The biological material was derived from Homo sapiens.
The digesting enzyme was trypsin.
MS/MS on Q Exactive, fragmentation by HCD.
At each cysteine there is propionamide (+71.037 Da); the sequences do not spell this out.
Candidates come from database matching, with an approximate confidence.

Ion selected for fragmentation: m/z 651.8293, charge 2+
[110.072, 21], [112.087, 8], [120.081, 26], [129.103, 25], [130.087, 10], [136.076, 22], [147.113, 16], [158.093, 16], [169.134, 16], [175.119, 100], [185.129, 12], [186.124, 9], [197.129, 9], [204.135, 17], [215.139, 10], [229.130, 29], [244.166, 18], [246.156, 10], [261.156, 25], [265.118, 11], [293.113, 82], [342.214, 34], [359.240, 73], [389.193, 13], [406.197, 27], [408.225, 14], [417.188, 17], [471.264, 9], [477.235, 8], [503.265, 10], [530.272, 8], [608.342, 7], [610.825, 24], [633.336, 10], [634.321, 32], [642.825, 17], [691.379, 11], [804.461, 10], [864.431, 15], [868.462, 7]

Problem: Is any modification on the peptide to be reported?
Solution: Yes. Present: oxidation on M6.

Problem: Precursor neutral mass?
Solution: Applying (m/z − 1.00728) × 2 yields 1301.644 Da.

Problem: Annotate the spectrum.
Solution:
147.113: y1 +K
204.135: y2 +G
261.156: y3 +G
408.225: y4 +F
608.342: y6 +SL
868.462: y8 +LM[Oxidation]
503.265: y9 2+ +H
129.103: y1-H2O
130.087: y1-NH3
186.124: y2-H2O
691.379: y7-CH4SO
804.461: y8-CH4SO
471.264: y9-CH4SO 2+
417.188: b4-H2O
530.272: b5-H2O
642.825: parent-H2O 2+
110.072: imm H
120.081: imm F

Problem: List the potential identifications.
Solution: EPAHLM[Oxidation]SLFGGK
Reliability: near certain, 99%

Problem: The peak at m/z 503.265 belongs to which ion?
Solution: The peak at m/z 503.265 comes from y9 2+, that is, the last 9 residues (HLMSLFGGK), charge 2+.